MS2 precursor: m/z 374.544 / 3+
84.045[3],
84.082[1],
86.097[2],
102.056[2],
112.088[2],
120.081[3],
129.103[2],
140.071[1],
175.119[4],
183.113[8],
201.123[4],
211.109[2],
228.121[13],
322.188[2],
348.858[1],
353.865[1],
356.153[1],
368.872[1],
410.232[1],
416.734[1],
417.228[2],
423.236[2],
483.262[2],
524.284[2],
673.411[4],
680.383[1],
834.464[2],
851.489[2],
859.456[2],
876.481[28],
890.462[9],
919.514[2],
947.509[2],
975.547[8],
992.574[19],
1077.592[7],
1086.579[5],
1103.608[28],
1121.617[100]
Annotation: 175.12 y1 +R, 322.19 y2 +F, 423.24 y3 +T, 524.28 y4 +T, 680.38 y5 +R, 992.57 y8 +VGR, 947.51 b8, 410.23 y6-NH3²⁺, 876.48 y7-NH3, 975.55 y8-NH3, 211.11 b2-H2O, 102.06 a1, 201.12 a2, 919.51 a8, 368.87 p-NH3³⁺, 1121.62 p, 84.05 immonium E-H2O, 112.09 immonium R-NH3, 120.08 immonium F
Proposed peptide: EVGRRTTFR
Probability: 0.99
PTMs: none; Elemental formula: C47H80N18O14; Calculated monoisotopic mass: 1120.6101 Da; Matched intensity: 67%; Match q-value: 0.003; Taxon: Homo sapiens; Measured neutral mass: 1120.610 Da; Order not shown by the fragments: V2-R4

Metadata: The material is from Homo sapiens. Conditions of this sample: extract: MHC class I immunoprecipitated peptides. Enzyme field: none; sample not digested. Which instrument? orbitrap.